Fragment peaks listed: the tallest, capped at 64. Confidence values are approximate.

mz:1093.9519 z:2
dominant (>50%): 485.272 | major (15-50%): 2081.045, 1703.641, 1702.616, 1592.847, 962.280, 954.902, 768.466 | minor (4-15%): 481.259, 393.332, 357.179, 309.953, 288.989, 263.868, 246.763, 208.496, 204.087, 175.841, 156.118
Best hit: (ac)-MDSHC(cam)EC(cam)AAETPAAEPPSGK
Match probability: 0.60
Fragment annotation:
485.272  y5
1702.616  b15
962.280  b7

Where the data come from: The sample derives from Mus musculus. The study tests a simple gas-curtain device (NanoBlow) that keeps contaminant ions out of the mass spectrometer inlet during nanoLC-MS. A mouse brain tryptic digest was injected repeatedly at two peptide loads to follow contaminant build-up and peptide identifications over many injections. Enzyme: trypsin. Acquisition: HCD on Q Exactive.